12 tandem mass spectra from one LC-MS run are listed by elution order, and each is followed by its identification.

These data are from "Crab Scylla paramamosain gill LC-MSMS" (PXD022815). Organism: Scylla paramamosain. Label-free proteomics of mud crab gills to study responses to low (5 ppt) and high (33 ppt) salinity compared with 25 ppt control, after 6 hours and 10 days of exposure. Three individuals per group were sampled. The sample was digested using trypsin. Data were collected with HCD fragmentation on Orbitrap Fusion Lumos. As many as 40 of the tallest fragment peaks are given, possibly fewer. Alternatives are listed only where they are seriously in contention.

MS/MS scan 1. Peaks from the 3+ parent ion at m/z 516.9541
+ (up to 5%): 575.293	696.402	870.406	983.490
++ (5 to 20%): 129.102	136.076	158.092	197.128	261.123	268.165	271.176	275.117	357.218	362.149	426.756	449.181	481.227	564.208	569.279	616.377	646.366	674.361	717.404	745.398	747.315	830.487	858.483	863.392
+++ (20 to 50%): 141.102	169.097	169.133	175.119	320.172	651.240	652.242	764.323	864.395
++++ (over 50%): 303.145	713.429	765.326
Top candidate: QVKPILSVDHGEAR (confidence 0.90)
Interpreted peaks: y(1) at 175.119, y(5) at 569.279, y(1)-NH3 at 158.092, y(9) at 983.490, y(8) at 870.406

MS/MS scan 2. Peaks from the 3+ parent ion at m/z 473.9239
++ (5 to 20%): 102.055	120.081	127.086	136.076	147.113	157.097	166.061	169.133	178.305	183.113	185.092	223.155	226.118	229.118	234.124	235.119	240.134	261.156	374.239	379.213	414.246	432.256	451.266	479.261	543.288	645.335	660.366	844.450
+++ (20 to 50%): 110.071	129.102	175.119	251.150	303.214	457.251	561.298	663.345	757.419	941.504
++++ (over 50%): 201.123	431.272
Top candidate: DLLHPSPVEEKR (confidence 0.99)
Interpreted peaks: a(2) at 201.123, Imm-H at 110.071, y(1) at 175.119, y(4) at 561.298, y(8) at 941.504, y(6) at 757.419, y(2) at 303.214, int. LH at 251.150, b(6) at 663.345, b(4) at 479.261, int. HP at 235.119, y(5) at 660.366, y(6)(2+) at 379.213, b(2) at 229.118, y(3) at 432.256, y(7) at 844.450, b(6)-H2O at 645.335, int. LH-CO at 223.155, y(4)-H2O at 543.288, int. PS-CO at 157.097, y(3)-H2O at 414.246, Imm-E at 102.055, int. PS at 185.092, a(4) at 451.266, b(4)(2+) at 240.134

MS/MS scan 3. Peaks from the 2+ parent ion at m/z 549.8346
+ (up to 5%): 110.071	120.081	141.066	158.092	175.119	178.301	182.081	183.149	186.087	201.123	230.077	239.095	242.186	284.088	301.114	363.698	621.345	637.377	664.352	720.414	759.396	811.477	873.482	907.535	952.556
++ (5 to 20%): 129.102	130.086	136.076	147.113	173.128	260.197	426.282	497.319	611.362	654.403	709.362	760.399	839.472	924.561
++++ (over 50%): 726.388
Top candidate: RVGIANDILK (confidence 0.99)
Interpreted peaks: b(7) at 726.388, b(8) at 839.472, y(1) at 147.113, a(9) at 924.561, b(7)-NH3 at 709.362, y(1)-H2O at 129.102, y(2) at 260.197, y(1)-NH3 at 130.086, b(4) at 426.282, b(6) at 611.362, b(5) at 497.319, b(9) at 952.556, int. AN-CO at 158.092, b(7)(2+) at 363.698, int. AN at 186.087, a(8) at 811.477, int. AND at 301.114, int. ND at 230.077, y(2)-H2O at 242.186

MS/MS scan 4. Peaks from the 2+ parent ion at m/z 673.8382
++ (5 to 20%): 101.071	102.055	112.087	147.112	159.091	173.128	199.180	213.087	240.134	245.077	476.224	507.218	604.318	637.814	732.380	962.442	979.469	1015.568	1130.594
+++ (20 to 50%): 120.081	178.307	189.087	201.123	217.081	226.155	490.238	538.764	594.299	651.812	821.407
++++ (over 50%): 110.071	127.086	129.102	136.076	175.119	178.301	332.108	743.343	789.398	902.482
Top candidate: SEDLLGQKWDR (confidence 0.99)
Interpreted peaks: y(6) at 789.398, b(3) at 332.108, y(1) at 175.119, y(7) at 902.482, b(2) at 217.081, a(2) at 189.087, y(9) at 1130.594, y(3) at 476.224, Imm-R-NH3 at 112.087, Imm-E at 102.055, y(4) at 604.318, y(8) at 1015.568, int. ED at 245.077, Imm-W at 159.091, y(5) at 732.380, Imm-Q at 101.071

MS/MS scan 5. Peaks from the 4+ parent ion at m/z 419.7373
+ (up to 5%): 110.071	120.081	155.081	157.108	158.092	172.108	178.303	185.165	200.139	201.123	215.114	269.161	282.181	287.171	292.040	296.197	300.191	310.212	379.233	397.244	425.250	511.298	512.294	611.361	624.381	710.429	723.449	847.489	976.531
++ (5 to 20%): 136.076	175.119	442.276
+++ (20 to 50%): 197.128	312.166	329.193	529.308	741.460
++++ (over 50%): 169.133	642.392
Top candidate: IYNIPVEHVVTHVR (confidence 0.90)
Interpreted peaks: y(1) at 175.119, Imm-Y at 136.076, y(5) at 611.361, y(6) at 710.429, Imm-H at 110.071, y(7) at 847.489, y(1)-NH3 at 158.092, y(4) at 512.294, y(8) at 976.531, y(1)-H2O at 157.108

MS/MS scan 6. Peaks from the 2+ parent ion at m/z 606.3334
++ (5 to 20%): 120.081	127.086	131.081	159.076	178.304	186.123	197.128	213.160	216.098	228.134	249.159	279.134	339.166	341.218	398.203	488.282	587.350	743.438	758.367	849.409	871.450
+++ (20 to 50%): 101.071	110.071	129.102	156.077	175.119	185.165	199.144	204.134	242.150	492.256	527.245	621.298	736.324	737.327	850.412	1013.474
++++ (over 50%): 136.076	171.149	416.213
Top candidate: VLQLNVEPDGK (confidence 0.99)
Interpreted peaks: y(4) at 416.213, a(2) at 185.165, y(2) at 204.134, y(1)-H2O at 129.102, y(5)-H2O at 527.245, Imm-Q at 101.071, b(2) at 213.160, y(4)-H2O at 398.203, y(8) at 871.450, b(3) at 341.218, y(2)-H2O at 186.123, y(7) at 758.367

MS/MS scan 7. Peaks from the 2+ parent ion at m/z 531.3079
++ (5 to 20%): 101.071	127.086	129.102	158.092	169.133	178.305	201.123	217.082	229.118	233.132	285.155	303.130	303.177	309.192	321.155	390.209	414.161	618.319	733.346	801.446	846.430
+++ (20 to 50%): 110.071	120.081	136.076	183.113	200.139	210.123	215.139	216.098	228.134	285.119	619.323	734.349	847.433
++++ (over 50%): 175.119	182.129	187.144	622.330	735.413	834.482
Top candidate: QVVLGNLYR (confidence 0.99)
Interpreted peaks: y(7) at 834.482, y(5) at 622.330, y(6) at 735.413, y(1) at 175.119, a(2) at 200.139, b(2)-H2O at 210.123, Imm-Y at 136.076, b(2) at 228.134, int. LGN at 285.155, b(3)-H2O at 309.192, y(2)-NH3 at 321.155, a(1) at 101.071, y(1)-NH3 at 158.092

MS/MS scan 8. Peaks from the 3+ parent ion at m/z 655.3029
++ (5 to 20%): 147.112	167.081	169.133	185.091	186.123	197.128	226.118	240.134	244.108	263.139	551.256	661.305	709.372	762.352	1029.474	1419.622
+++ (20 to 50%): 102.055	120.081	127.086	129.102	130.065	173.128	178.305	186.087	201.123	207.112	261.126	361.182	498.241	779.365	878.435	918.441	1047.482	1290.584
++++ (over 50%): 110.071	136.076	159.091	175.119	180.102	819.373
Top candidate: LM(ox)ANVEGWEVGTYHGER (confidence 0.99)
Interpreted peaks: Imm-H at 110.071, y(7) at 819.373, Imm-Y at 136.076, y(1) at 175.119, Imm-W at 159.091, y(8) at 918.441, y(9) at 1047.482, y(3) at 361.182, y(4) at 498.241, y(11) at 1290.584, b(2) at 261.126, Imm-E at 102.055, int. AN at 186.087, y(6) at 762.352, b(2)-CH4SO at 197.128, int. GW at 244.108, y(12) at 1419.622, y(9)-H2O at 1029.474, y(5) at 661.305

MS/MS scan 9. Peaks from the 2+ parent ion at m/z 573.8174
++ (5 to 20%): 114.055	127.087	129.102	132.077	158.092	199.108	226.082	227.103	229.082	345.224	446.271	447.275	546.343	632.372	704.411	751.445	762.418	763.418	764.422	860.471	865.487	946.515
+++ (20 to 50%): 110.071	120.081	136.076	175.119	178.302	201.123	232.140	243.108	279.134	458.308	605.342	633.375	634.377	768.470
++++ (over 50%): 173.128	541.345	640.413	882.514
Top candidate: SLNQVM(ox)LLGR (confidence 0.99)
Interpreted peaks: a(2) at 173.128, y(8)-CH4SO at 882.514, y(6)-CH4SO at 640.413, y(5)-CH4SO at 541.345, y(1) at 175.119, y(7)-CH4SO at 768.470, b(2) at 201.123, y(5) at 605.342, y(2) at 232.140, y(4) at 458.308, y(6) at 704.411, y(3) at 345.224, y(1)-NH3 at 158.092, y(8) at 946.515

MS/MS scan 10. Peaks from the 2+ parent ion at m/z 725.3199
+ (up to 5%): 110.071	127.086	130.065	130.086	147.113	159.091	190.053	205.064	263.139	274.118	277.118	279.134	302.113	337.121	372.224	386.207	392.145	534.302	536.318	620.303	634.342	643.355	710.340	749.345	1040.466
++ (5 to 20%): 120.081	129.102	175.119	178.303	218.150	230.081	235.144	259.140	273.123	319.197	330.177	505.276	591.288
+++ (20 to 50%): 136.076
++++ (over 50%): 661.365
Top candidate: VYM(ox)GSFEDWTAK (confidence 0.99)
Interpreted peaks: Imm-Y at 136.076, a(2) at 235.144, Imm-F at 120.081, y(4) at 505.276, y(1)-H2O at 129.102, y(3) at 319.197, y(2) at 218.150, y(1) at 147.113, b(2) at 263.139, y(9) at 1040.466, Imm-W at 159.091, y(5) at 620.303, int. FED at 392.145, y(6) at 749.345, y(1)-NH3 at 130.086

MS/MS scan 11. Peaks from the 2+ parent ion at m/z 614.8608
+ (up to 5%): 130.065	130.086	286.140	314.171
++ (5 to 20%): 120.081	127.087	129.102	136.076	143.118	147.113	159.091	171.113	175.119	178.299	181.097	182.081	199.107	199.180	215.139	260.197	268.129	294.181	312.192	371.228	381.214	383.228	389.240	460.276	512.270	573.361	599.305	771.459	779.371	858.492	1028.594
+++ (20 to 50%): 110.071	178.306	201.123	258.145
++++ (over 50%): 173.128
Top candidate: SLGLSPTIAELK (confidence 0.99)
Interpreted peaks: a(2) at 173.128, b(3) at 258.145, b(2) at 201.123, y(7) at 771.459, y(1)-H2O at 129.102, y(4) at 460.276, y(8) at 858.492, int. PTIAE at 512.270, int. LG-CO at 143.118, b(4) at 371.228, int. LG at 171.113, y(2) at 260.197, y(10) at 1028.594, y(1) at 147.113, int. SPT-H2O at 268.129, int. PT at 199.107, int. PT-H2O at 181.097, int. PTI-H2O at 294.181, int. TI at 215.139, int. PTIA at 383.228, y(5) at 573.361, int. PTI at 312.192, y(3) at 389.240, int. SPT at 286.140, int. IAE at 314.171, y(1)-NH3 at 130.086

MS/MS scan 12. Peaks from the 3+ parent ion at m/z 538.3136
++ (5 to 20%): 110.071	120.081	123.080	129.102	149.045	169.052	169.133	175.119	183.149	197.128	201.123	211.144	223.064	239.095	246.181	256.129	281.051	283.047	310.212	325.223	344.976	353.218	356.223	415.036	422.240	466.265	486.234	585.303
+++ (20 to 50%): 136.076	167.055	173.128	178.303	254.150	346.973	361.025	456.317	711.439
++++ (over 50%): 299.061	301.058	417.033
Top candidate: TVPVGVSYVPGTPIVK (confidence 0.90)
Interpreted peaks: y(7) at 711.439, a(2) at 173.128, Imm-Y at 136.076, y(4) at 456.317, y(1)-H2O at 129.102, y(7)(2+) at 356.223, b(2) at 201.123, y(2) at 246.181